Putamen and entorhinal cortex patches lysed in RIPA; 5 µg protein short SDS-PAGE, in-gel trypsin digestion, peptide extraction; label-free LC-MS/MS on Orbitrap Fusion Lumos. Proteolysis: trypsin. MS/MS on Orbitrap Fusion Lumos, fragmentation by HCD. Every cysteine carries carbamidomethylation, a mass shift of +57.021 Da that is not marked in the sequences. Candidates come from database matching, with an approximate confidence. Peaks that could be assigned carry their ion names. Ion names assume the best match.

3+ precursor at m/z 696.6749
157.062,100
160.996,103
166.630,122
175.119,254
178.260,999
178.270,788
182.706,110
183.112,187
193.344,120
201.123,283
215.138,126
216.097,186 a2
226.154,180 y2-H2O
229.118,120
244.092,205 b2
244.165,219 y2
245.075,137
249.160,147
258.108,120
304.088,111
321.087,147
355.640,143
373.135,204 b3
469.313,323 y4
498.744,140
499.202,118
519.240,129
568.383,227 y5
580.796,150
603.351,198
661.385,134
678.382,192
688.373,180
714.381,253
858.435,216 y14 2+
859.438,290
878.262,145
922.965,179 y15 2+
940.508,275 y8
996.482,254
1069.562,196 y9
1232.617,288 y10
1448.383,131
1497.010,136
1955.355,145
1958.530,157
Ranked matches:
  NEELEQLYEDQEVPKPK - 0.99
Modified residues: none
Chemical formula: C91H142N22O34
Precursor error: -1.4 ppm
Share of listed intensity explained: 28%
Backbone bonds with an ion: 8 of 16
Protein: Pyridoxine-5'-phosphate oxidase (PNPO, A0A096P410)
Residues: 188-204
Precursor neutral mass: 2087.003 Da
Order taken from the database: N1-E2, L4-L7, D10-E12, P14-K15, P16-K17